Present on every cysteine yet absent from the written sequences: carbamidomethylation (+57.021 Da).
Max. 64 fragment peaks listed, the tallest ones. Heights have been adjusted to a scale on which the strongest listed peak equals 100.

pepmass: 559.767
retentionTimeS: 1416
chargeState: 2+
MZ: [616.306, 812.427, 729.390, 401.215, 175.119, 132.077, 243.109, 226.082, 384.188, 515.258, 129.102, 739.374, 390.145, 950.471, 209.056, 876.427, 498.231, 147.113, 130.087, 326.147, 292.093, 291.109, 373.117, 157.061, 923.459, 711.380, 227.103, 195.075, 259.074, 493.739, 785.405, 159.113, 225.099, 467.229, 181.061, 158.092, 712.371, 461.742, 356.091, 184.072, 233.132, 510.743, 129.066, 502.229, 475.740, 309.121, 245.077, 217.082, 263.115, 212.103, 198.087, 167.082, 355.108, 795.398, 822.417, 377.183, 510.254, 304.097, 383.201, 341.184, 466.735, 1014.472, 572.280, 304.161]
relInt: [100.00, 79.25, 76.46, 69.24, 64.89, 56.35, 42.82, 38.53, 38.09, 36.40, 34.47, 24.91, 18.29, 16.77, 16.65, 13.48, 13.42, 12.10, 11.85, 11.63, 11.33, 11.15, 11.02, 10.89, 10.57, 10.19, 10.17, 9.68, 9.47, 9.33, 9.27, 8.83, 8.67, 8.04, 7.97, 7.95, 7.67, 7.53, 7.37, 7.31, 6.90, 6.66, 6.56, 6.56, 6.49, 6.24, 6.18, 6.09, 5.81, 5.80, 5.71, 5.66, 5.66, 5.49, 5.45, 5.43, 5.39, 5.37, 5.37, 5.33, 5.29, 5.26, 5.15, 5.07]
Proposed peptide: NQM[Oxidation]ITNPER
Certainty: almost certain, 99%
Formula: C44H75N15O17S | Calculated monoisotopic mass: 1117.5186 Da | Bonds covered: 7 of 8 | Protein: Chaperone protein DnaK (dnaK, Q73Q16) | Organism: Treponema denticola | Observed mass: 1117.519 Da | Order taken from the database: N1-Q2
Peak annotations: 175.119 (y1); 304.161 (y2); 401.215 (y3); 515.258 (y4); 616.306 (y5); 729.390 (y6); 876.427 (y7); 243.109 (b2); 390.145 (b3); 158.092 (y1-NH3); 383.201 (y3-H2O); 384.188 (y3-NH3); 498.231 (y4-NH3); 711.380 (y6-H2O); 812.427 (y7-CH4SO); 493.739 (y8-H2O++); 225.099 (b2-H2O); 226.082 (b2-NH3); 326.147 (b3-CH4SO); 373.117 (b3-NH3); 212.103 (NP internal); 227.103 (PE internal)

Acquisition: This sample is of Treponema denticola ATCC 35405 origin. Sample conditions: strain: ATCC 35405. The proteins were cleaved with trypsin. The instrument used was Q Exactive.